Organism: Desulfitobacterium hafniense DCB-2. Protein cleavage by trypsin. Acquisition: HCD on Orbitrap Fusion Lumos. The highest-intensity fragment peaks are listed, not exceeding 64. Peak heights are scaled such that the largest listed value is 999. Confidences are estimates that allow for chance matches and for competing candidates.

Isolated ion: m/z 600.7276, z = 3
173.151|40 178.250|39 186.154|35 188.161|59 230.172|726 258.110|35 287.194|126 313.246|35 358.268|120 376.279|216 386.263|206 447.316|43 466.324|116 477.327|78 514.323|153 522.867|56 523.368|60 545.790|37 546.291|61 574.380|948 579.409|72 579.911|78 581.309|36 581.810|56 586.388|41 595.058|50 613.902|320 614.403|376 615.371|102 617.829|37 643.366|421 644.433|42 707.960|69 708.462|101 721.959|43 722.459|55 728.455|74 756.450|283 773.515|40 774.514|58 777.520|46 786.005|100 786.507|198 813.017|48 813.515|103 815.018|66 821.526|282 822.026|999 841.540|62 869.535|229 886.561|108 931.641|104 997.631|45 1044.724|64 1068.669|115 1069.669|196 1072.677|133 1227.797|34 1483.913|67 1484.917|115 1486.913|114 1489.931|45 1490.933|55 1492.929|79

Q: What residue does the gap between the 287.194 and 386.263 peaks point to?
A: With a residue mass of 99.068, valine (V) matches the gap of 99.069.

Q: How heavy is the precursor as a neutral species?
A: (m/z − 1.00728) × 3 = 1799.161 Da.

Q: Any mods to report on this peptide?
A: Yes. Present: a TMT 6/10/11-plex tag on the N-terminus, a TMT 6/10/11-plex tag on K7 and a TMT 6/10/11-plex tag on K10.

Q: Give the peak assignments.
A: 376.279 y1 | 477.327 y2 | 574.380 y3 | 931.641 y4 | 466.324 y4++ | 1044.724 y5 | 522.867 y5++ | 579.409 y6++ | 707.960 y8++ | 287.194 b1 | 386.263 b2 | 514.323 b3 | 643.366 b4 | 756.450 b5 | 869.535 b6 | 613.902 b7++ | 358.268 a2 | 615.371 a4 | 728.455 a5 | 841.540 a6 | 595.058 p-NH3+++ | 258.110 internal-QE | 230.172 intact tag | 523.368 y5++ isotope | 579.911 y6++ isotope | 614.403 b7++ isotope | 708.462 y8++ isotope

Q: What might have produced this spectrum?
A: [+229.1629]-GVQEILK[+229.1629]PTK[+229.1629] - 99%